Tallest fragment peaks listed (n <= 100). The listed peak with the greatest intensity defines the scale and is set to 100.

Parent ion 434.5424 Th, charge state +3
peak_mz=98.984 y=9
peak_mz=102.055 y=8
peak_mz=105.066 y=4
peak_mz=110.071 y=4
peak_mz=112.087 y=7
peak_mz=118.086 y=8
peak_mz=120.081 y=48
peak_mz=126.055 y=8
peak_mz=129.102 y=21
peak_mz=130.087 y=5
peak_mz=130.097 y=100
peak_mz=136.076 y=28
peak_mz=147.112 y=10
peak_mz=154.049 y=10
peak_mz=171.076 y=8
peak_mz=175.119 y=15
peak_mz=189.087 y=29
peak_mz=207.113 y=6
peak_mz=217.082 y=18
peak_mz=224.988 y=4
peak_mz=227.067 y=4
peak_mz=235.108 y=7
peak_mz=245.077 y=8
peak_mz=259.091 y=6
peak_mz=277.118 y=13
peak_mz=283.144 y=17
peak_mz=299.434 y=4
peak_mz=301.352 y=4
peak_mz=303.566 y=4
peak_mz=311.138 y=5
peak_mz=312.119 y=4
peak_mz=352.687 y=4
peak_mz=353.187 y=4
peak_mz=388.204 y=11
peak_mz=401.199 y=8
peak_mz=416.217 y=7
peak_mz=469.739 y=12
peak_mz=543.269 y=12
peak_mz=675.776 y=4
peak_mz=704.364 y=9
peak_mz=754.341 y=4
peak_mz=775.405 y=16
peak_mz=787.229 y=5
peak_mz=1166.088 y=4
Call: SEFYANEASKR
How sure: 0.99
Modifications: none
Molecular formula: C56H84N16O20
Precursor mass error: +0.5 ppm
Share of listed intensity explained: 41%
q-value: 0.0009
Source protein: ACOT2 protein (ACOT2, A6QQA9)
Location: 374-384
Stretches of unproven order: S1-E2, N6-K10
Peaks accounted for: 120.081 (imm. F), 189.087 (a2), 136.076 (imm. Y), 217.082 (b2), 775.405 (y7), 175.119 (y1), 543.269 (y9^2), 469.739 (y8^2), 388.204 (y7^2), 704.364 (y6), 102.055 (imm. E), 112.087 (imm. R-17), 352.687 (y6^2)

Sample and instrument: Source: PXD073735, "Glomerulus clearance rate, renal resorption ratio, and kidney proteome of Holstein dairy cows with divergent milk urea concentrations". This sample is of Bos taurus origin. Sample conditions: strain: German Holstein; material: kidney cortex and medulla; medium: total mixed ration, 15% crude protein. Protein cleavage by trypsin. What were the spectra measured on? Q Exactive HF.